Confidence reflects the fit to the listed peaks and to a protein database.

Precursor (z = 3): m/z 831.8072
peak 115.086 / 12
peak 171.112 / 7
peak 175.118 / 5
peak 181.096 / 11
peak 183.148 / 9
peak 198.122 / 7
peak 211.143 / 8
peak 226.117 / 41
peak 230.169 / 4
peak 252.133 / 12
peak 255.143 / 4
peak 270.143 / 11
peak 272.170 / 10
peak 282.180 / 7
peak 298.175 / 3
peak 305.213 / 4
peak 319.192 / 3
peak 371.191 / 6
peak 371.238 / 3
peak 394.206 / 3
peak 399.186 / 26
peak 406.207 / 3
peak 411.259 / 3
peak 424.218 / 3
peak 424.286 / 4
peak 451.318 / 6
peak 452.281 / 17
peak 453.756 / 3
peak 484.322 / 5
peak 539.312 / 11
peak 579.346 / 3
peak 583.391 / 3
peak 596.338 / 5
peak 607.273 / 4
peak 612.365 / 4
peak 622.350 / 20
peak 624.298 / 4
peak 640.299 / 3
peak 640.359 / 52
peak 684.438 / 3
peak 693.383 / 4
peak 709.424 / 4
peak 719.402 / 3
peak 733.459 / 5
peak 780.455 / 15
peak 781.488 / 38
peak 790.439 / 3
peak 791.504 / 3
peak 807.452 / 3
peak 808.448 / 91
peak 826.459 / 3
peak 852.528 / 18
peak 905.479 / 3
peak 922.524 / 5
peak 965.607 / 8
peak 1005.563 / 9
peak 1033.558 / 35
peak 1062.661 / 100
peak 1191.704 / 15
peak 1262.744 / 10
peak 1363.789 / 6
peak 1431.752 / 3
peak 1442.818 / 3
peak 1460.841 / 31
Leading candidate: (+304.21)-FSTPAPQPTAEPLAPTVLVPR - 0.99
Monoisotopic mass: 2492.3964 Da
Error: +1.4 ppm
Backbone bonds with an ion: 18 of 20
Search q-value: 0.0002
Source protein: Synaptopodin 2-like protein (Synpo2l, Q8BWB1)
Position in protein: 889-909
Taxon: Mus musculus
Residues the ladder does not order: P4-A5, P6-Q7
Annotation:
- 175.118: y1
- 272.170: y2
- 371.238: y3
- 484.322: y4
- 583.391: y5
- 684.438: y6
- 781.488: y7
- 852.528: y8
- 965.607: y9
- 1062.661: y10
- 1191.704: y11
- 1262.744: y12
- 1363.789: y13
- 1460.841: y14
- 452.281: b1
- 539.312: b2
- 640.359: b3
- 808.448: b5
- 1033.558: b7
- 255.143: y2-NH3
- 1442.818: y14-H2O
- 622.350: b3-H2O
- 719.402: b4-H2O
- 790.439: b5-H2O
- 424.286: a1
- 612.365: a3
- 780.455: a5
- 1005.563: a7
- 183.148: internal PL-CO
- 198.122: internal PQ-CO
- 211.143: internal PL
- 226.117: internal PQ
- 252.133: internal TPA-H2O
- 270.143: internal TPA
- 282.180: internal PLA
- 298.175: internal PTV
- 394.206: internal PAPQ
- 399.186: internal PTAE
- 411.259: internal PTVL
- 424.218: internal PQPT
- 579.346: internal PLAPTV
- 624.298: internal PQPTAE
- 305.213: whole tag

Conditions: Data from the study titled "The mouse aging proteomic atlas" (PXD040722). Sample origin: Mus musculus. Sample conditions: strain: C57BL/6J; genotype: wild type; mixed in run: ages 6, 15, 24 and 30 months. The protease here was trypsin. Mass spectrometer used: Orbitrap Fusion Lumos.